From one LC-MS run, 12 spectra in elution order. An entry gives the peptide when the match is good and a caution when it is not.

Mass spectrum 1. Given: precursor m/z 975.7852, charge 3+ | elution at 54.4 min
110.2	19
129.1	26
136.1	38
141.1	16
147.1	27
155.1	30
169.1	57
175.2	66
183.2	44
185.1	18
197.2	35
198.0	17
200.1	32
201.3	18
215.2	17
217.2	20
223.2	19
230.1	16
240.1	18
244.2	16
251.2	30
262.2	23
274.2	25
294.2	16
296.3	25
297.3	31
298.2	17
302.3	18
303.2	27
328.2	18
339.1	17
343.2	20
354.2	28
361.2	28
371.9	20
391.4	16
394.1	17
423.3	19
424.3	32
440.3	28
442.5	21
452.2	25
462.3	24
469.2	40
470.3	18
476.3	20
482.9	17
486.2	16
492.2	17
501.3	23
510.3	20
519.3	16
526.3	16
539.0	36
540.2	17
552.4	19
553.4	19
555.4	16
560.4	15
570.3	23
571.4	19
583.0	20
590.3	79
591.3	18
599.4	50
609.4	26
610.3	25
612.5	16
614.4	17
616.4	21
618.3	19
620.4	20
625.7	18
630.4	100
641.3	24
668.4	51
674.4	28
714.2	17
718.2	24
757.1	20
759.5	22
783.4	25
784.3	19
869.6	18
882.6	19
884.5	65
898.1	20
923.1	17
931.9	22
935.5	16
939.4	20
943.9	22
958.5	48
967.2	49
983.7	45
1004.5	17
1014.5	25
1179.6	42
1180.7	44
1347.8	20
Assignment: (+26.02)-VGNGDTGPNTGGM(+15.99)GAYSPAPVVTDEVHQR (confidence 0.90)
Modifications: an acetaldehyde adduct on the N-terminus and oxidation on M13
Theoretical neutral mass: 2924.3359 Da
Intensity explained: 32%
Backbone bonds with an ion: 15 of 28
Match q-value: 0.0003
Stretches of unproven order: V1-G2, G7-T10, G11-S17, P18-A19, P20-V21, E25-V26
Peaks accounted for: {"590.3": "y10++", "175.2": "y1", "884.5": "y7", "668.4": "y5", "599.4": "a7", "983.7": "y8", "183.2": "b2", "1179.6": "y10", "469.2": "b5", "136.1": "Imm-Y", "297.3": "b3", "155.1": "a2", "354.2": "b4", "440.3": "y3", "674.4": "y12++", "303.2": "y2", "783.4": "y6", "452.2": "b5-NH3", "570.3": "b6", "1347.8": "y12", "939.4": "b10", "110.2": "Imm-H"}

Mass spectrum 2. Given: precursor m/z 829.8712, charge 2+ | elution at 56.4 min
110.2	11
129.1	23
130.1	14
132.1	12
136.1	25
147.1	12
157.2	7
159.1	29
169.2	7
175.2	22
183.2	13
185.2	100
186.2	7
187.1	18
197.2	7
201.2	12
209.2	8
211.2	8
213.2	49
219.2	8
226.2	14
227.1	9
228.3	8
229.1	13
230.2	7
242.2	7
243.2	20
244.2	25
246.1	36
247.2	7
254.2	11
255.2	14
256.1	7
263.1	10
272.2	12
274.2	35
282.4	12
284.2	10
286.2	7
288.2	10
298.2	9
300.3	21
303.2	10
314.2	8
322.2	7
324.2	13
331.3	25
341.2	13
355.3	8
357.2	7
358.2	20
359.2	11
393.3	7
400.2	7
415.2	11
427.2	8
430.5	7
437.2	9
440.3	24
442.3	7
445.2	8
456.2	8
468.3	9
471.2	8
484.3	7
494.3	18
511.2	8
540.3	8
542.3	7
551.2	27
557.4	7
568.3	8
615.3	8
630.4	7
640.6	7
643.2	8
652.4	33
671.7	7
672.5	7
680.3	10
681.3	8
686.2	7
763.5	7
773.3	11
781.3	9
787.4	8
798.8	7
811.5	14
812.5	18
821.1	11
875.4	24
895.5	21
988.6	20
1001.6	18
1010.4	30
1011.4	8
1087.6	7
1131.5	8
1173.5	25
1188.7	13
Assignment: unidentified

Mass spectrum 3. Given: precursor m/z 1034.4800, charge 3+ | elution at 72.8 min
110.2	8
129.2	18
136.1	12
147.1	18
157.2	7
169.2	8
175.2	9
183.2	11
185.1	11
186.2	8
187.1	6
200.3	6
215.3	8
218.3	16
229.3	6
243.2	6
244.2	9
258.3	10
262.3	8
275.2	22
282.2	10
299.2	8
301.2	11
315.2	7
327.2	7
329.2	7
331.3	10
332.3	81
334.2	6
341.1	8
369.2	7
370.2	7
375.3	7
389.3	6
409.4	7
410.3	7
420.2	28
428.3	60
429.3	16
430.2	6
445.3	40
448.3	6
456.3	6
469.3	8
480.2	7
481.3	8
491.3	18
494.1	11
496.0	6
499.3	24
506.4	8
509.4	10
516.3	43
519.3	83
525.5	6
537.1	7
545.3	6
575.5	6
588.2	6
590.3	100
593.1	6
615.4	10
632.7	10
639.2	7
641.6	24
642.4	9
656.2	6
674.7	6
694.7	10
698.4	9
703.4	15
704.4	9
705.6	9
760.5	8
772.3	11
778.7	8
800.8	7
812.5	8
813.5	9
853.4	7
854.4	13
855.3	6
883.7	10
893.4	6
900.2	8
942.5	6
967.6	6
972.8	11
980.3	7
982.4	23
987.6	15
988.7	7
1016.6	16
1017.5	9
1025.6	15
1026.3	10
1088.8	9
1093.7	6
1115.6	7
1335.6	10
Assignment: GANFDK(+57.02)YEGQDIVSNASC(+57.02)TTNC(+57.02)LAPLAK (confidence 0.45) or (+57.02)-GANFDKYEGQDIVSNASC(+57.02)TTNC(+57.02)LAPLAK (confidence 0.25)
Localization is not certain.
Peaks accounted for for the leading candidate: {"428.3": "y4", "499.3": "y5", "982.4": "b8", "129.2": "b2 or y1-H2O", "147.1": "y1", "218.3": "y2", "429.3": "y4 isotope", "987.6": "y9", "136.1": "Imm-Y", "772.3": "y7", "1335.6": "y12", "331.3": "y3", "1088.8": "y10", "698.4": "b12++", "481.3": "y5-H2O", "988.7": "y9 isotope", "410.3": "y4-H2O", "853.4": "b7", "243.2": "b3"}

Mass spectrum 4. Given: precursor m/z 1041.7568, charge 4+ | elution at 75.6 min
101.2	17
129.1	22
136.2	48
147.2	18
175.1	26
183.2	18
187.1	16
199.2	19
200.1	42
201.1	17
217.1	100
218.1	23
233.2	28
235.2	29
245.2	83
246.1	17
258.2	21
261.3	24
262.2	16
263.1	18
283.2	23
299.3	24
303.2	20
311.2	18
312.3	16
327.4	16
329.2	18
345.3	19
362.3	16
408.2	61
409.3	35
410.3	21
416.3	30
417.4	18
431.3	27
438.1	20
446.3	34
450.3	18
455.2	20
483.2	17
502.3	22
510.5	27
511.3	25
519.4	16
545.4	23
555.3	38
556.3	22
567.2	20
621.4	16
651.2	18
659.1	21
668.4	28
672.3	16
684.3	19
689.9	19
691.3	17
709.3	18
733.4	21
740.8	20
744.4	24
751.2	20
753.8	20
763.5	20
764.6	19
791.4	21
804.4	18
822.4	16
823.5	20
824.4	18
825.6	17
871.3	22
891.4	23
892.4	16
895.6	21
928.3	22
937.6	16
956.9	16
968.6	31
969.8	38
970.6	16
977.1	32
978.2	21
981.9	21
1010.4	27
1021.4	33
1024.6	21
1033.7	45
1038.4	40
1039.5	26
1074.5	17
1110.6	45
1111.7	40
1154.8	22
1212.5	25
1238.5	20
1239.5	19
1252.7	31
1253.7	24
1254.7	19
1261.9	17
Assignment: YPTAGSSSASEAQPFYVNSPYGITLAHN(+0.98)GNLTNAHELRK (confidence 0.65) or YPTAGSSSASEAQPFYVNSPYGITLAHNGNLTN(+0.98)AHELRK (confidence 0.15) or YPTAGSSSASEAQPFYVNSPYGITLAHNGN(+0.98)LTNAHELRK (confidence 0.10)
Localization is not certain.
Peaks accounted for for the leading candidate: {"136.2": "Imm-Y", "1110.6": "y20++", "1038.4": "b11", "1021.4": "b20++", "968.6": "y8", "1252.7": "y11", "416.3": "y3", "233.2": "a2", "1039.5": "b11 isotope", "1253.7": "y11 isotope", "261.3": "b2", "891.4": "b10-H2O", "545.4": "y4", "129.1": "y1-H2O", "733.4": "b8-H2O", "1238.5": "b24++", "751.2": "b8", "303.2": "y2", "804.4": "b9-H2O", "147.2": "y1", "822.4": "b9", "892.4": "b10-H2O isotope", "362.3": "b3"}

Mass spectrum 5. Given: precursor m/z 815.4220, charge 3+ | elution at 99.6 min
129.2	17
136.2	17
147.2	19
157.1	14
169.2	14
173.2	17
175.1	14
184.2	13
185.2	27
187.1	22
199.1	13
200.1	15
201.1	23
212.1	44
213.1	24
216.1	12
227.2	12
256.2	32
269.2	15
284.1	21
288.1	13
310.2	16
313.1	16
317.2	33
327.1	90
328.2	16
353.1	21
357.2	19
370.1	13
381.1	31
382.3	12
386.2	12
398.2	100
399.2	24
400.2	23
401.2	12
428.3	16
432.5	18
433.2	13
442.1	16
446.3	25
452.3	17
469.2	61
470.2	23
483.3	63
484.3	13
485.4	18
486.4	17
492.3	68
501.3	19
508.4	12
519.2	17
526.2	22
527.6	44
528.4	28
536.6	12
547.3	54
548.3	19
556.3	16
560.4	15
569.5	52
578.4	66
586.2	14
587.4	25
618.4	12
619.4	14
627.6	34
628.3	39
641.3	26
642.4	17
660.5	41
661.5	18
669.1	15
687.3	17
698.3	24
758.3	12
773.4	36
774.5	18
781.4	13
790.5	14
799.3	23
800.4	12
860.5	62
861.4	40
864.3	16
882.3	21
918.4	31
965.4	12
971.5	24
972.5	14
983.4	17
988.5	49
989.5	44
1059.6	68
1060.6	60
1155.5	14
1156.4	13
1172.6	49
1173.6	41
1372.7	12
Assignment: (+26.02)-ANDAAGDGTTTATVLAQSIITEGLK (confidence 0.70)
Peaks accounted for: {"398.2": "b4", "327.1": "b3", "1059.6": "y10", "578.4": "b13-H2O++", "860.5": "y8", "469.2": "b5", "547.3": "y5", "988.5": "y9", "1172.6": "y11", "212.1": "b2", "1173.6": "y11 isotope", "660.5": "y6", "861.4": "y8 isotope", "773.4": "y7", "317.2": "y3", "381.1": "b4-NH3", "641.3": "b7", "446.3": "y4", "587.4": "b13++", "399.2": "b4 isotope", "698.3": "b8", "971.5": "y9-NH3", "799.3": "b9", "470.2": "b5 isotope", "526.2": "b6", "882.3": "b10-H2O", "147.2": "y1", "548.3": "y5 isotope", "774.5": "y7 isotope", "661.5": "y6 isotope", "983.4": "b11-H2O", "1155.5": "b13-H2O", "972.5": "y9-NH3 isotope", "184.2": "a2", "370.1": "a4", "1156.4": "b13-H2O isotope", "1372.7": "y13", "536.6": "b12++", "800.4": "b9 isotope"}

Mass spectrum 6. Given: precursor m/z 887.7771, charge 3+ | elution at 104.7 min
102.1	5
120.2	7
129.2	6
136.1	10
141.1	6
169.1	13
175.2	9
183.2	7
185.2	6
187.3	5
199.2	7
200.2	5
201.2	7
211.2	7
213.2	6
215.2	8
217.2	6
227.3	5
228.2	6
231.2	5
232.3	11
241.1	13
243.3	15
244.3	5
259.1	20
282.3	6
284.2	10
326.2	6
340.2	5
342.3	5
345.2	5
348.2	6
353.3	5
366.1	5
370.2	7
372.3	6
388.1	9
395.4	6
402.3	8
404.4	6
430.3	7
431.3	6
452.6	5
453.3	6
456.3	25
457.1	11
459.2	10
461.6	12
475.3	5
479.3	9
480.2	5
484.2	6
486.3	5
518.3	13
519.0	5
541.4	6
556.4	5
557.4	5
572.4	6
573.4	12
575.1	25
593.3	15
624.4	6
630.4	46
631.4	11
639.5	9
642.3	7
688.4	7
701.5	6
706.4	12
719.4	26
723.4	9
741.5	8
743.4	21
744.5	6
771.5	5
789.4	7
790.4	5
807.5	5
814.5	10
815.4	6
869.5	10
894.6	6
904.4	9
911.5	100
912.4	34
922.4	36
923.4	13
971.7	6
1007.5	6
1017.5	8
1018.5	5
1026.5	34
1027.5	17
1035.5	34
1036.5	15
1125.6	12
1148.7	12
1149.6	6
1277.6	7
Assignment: (+43.01)-AHDINLTDLLEEEVDPALGNGGLGR (confidence 0.65)
Peaks accounted for: {"911.5": "y10", "630.4": "y7", "912.4": "y10 isotope", "1026.5": "y11", "456.3": "y10++", "743.4": "y8", "1027.5": "y11 isotope", "573.4": "y6", "1125.6": "y12", "232.3": "y2", "631.4": "y7 isotope", "459.2": "y5", "814.5": "y9", "175.2": "y1", "402.3": "y4", "744.5": "y8 isotope", "815.4": "y9 isotope", "345.2": "y3"}

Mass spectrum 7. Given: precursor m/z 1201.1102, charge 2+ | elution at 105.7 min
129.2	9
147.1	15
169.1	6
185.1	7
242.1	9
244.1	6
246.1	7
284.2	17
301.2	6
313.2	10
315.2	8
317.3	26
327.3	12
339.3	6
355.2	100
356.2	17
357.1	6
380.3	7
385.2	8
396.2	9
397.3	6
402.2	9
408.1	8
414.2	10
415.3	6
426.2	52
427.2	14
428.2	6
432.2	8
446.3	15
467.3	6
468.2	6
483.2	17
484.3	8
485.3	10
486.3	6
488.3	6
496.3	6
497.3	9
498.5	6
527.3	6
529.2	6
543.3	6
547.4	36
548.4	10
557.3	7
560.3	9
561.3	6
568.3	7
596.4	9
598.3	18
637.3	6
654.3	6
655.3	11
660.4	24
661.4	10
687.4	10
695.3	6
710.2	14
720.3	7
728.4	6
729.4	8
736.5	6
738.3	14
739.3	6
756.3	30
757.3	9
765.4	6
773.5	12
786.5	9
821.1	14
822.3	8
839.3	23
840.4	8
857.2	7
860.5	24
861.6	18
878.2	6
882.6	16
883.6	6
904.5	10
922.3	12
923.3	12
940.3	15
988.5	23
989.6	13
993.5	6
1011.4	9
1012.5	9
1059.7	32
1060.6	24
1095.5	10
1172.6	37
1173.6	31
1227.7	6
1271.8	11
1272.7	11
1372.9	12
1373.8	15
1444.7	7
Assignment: AN(-17.03)DAAGDGTTTATVLAQSIITEGLK (confidence 0.70)
Peaks accounted for: {"355.2": "b4", "426.2": "b5", "1172.6": "y11", "547.4": "y5", "1059.7": "y10", "1173.6": "y11 isotope", "756.3": "b9", "317.3": "y3", "660.4": "y6", "1060.6": "y10 isotope", "860.5": "y8", "988.5": "y9 or y20++", "839.3": "b10-H2O", "598.3": "b7", "284.2": "b3", "356.2": "b4 isotope", "483.2": "b6", "446.3": "y4", "147.1": "y1", "738.3": "b9-H2O", "427.2": "b5 isotope", "773.5": "y7", "1372.9": "y13", "655.3": "b8", "1271.8": "y12", "548.4": "y5 isotope", "661.4": "y6 isotope", "129.2": "y1-H2O", "1011.4": "b12-H2O", "757.3": "b9 isotope", "242.1": "y2-H2O", "408.1": "b5-H2O", "857.2": "b10", "529.2": "y5-H2O", "169.1": "b2", "637.3": "b8-H2O", "728.4": "a9"}

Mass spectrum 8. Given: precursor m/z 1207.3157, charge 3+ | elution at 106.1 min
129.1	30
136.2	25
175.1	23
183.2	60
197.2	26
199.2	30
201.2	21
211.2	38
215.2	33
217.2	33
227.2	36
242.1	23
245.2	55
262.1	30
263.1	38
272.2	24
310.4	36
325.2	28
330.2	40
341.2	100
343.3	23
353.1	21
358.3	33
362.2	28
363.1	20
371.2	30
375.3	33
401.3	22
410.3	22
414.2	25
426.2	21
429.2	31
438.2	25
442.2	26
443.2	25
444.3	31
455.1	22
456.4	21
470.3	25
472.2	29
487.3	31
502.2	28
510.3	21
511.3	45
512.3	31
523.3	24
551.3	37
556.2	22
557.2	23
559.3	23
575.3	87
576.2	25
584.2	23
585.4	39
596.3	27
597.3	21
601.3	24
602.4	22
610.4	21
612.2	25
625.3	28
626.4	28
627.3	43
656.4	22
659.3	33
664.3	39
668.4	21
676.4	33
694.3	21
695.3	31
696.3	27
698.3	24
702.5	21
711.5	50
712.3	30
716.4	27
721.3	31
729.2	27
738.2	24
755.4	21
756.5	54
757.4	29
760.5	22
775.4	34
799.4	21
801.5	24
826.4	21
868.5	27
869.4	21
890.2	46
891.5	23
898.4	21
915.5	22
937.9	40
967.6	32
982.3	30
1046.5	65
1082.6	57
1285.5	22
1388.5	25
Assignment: ITLQNGKLN(+0.98)VPENPIIPFIEGDGIGVDVTPAM(+15.99)LK (confidence 0.40) or ITLQN(+0.98)GKLNVPENPIIPFIEGDGIGVDVTPAM(+15.99)LK (confidence 0.35) or ITLQNGKLNVPEN(+0.98)PIIPFIEGDGIGVDVTPAM(+15.99)LK (confidence 0.05)
Localization is not certain.
Peaks accounted for for the leading candidate: {"575.3": "y5", "1046.5": "y10", "1082.6": "b10", "627.3": "b6", "937.9": "y18++", "775.4": "y7", "676.4": "y6", "215.2": "b2", "129.1": "y1-H2O", "868.5": "b8", "197.2": "b2-H2O", "576.2": "y5 isotope", "242.1": "y2-H2O", "760.5": "b14++", "456.4": "b4", "755.4": "b7"}

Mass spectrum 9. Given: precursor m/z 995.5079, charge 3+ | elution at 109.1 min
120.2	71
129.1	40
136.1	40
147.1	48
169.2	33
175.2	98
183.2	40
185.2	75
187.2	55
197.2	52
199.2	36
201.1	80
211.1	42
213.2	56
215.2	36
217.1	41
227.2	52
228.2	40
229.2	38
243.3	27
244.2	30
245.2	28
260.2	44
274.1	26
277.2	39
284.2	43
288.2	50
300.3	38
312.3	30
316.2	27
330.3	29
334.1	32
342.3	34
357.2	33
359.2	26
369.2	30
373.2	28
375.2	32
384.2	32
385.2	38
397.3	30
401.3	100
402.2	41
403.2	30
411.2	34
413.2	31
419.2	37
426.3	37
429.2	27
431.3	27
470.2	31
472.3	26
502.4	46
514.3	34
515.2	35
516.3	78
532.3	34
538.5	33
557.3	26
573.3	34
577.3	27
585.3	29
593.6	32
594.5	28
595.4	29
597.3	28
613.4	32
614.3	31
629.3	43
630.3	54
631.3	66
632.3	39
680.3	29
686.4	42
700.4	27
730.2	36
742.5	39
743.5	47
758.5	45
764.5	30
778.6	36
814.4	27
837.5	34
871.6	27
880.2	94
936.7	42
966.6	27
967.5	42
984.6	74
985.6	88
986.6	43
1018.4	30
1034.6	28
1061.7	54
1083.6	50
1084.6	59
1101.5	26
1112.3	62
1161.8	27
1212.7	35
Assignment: LTN(+0.98)GFEVTSYIGGEGHNLQEHSVILIR (confidence 0.95)
Modifications: deamidation on N3
Chemical formula: C132H206N36O43
Theoretical neutral mass: 2983.5039 Da
Intensity explained: 27%
Backbone bonds with an ion: 17 of 26
Stretches of unproven order: L1-T2, G4-E6, G12-E14, G15-Q19
Peaks accounted for: {"401.3": "y3", "175.2": "y1", "880.2": "y16++", "120.2": "Imm-F", "1112.3": "y20++", "187.2": "a2", "1061.7": "y19++", "288.2": "y2", "758.5": "y13++", "936.7": "y17++", "136.1": "Imm-Y", "215.2": "b2", "514.3": "y4", "837.5": "y7", "613.4": "y5", "1018.4": "y18++", "595.4": "y5-H2O", "330.3": "b3", "700.4": "y6", "814.4": "y14-NH3++ or y14-H2O++", "966.6": "y8", "1161.8": "y21++", "557.3": "b10++", "359.2": "a4"}

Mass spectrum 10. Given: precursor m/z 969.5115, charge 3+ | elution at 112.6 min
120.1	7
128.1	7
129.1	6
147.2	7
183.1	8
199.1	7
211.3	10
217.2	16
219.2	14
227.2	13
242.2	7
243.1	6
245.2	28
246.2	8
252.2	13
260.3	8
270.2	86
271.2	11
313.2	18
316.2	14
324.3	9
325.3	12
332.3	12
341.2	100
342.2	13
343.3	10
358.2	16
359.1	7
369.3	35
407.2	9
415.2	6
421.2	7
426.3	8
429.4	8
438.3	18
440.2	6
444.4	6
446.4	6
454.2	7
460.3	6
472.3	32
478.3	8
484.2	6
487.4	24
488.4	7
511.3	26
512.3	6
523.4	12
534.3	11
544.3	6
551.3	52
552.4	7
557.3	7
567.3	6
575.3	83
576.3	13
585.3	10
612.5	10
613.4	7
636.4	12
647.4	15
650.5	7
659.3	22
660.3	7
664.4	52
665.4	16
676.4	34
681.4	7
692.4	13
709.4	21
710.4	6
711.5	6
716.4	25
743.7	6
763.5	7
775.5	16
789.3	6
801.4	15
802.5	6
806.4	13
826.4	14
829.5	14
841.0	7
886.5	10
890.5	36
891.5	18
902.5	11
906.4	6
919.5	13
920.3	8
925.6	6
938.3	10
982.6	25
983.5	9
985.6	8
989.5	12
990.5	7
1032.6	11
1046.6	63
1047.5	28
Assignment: (+42.01)-LNVPENPIIPFIEGDGIGVDVTPAM(+15.99)LK (confidence 0.85)
Modifications: acetylation on the N-terminus and oxidation on M25
Chemical formula: C132H212N30O41S
Theoretical neutral mass: 2905.5147 Da
Intensity explained: 45%
Backbone bonds with an ion: 16 of 26
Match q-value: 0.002
Stretches of unproven order: L1-N2, P4-N6, P10-I17
Peaks accounted for: {"341.2": "a3", "270.2": "b2", "575.3": "y5", "1046.6": "y10", "890.5": "y8", "369.3": "b3", "676.4": "y6", "1047.5": "y10 isotope", "709.4": "b6", "891.5": "y8 isotope", "438.3": "a4", "775.5": "y7", "576.3": "y5 isotope", "919.5": "b8", "252.2": "b2-H2O", "806.4": "b7", "989.5": "y9", "902.5": "b8-NH3", "1032.6": "b9", "938.3": "y18++", "407.2": "y3", "478.3": "y4", "260.3": "y2", "920.3": "b8 isotope", "120.1": "Imm-F", "128.1": "a1", "990.5": "y9 isotope", "147.2": "y1", "567.3": "a5", "710.4": "b6 isotope"}

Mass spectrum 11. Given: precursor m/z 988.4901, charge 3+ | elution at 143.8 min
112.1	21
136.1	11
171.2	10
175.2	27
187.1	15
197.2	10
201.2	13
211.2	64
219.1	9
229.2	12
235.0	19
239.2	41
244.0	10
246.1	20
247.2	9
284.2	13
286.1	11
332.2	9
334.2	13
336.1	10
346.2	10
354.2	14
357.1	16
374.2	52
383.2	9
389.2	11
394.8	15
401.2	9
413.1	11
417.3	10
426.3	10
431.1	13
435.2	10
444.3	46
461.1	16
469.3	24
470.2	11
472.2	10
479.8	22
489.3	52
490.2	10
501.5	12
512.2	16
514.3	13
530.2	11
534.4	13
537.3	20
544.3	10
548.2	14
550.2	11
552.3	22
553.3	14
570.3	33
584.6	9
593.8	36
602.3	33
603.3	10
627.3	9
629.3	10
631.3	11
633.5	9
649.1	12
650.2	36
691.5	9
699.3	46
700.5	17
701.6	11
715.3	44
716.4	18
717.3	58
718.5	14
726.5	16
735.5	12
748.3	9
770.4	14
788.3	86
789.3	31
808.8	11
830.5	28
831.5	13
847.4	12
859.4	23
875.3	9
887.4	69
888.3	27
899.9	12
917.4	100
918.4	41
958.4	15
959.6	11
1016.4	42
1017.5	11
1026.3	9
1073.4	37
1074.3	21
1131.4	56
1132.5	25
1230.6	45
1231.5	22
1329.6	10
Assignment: no peptide assigned

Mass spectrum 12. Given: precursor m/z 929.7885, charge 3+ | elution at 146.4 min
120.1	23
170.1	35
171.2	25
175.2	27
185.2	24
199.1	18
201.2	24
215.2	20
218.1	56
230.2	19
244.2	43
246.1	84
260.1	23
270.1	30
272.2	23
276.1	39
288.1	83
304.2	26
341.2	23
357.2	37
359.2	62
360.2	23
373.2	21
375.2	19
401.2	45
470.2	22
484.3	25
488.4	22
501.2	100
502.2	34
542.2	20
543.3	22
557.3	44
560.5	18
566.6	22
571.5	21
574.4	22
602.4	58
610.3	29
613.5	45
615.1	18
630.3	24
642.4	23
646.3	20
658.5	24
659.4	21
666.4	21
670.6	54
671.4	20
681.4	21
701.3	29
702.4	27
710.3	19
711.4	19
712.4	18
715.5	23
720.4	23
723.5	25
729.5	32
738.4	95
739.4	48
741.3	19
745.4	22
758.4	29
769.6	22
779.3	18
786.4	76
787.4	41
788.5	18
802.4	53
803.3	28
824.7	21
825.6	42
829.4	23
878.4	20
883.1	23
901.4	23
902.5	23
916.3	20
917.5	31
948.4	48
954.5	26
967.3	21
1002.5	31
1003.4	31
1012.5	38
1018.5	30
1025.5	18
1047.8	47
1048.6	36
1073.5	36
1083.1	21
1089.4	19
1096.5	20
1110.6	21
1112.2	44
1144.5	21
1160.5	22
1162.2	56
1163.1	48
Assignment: (+42.01)-NMITGAAQM(+15.99)DGAILVVAATDGPMPQTR (confidence 0.60) or (+42.01)-NMITGAAQMDGAILVVAATDGPM(+15.99)PQTR (confidence 0.25)
Localization is not certain.
Peaks accounted for for the leading candidate: {"501.2": "y4", "288.1": "b2", "786.4": "y7", "401.2": "b3", "787.4": "y7 isotope", "276.1": "y2", "1073.5": "y10", "729.5": "y6", "1002.5": "y9", "270.1": "b2-H2O", "701.3": "b7", "175.2": "y1", "484.3": "b4-H2O or y4-NH3", "723.5": "b14++", "630.3": "b6", "901.4": "y8", "829.4": "b8", "260.1": "a2", "1144.5": "y11", "373.2": "a3", "542.2": "b5-NH3", "711.4": "y6-H2O"}

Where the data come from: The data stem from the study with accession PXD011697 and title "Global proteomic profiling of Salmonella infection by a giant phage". The sample under study is from Salmonella phage SPN3US. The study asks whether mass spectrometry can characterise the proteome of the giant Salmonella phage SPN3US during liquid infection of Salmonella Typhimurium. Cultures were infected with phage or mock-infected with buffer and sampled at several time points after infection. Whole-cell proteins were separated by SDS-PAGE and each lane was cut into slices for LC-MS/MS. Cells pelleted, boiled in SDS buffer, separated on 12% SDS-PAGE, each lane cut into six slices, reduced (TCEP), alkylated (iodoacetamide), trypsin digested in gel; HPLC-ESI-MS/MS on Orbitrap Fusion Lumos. Sample conditions: material: cells; medium: M9CA medium with glucose. Digest: trypsin. Spectra were acquired on Orbitrap Fusion Lumos. Fragments were measured at unit resolution, so match them within 0.5 m/z.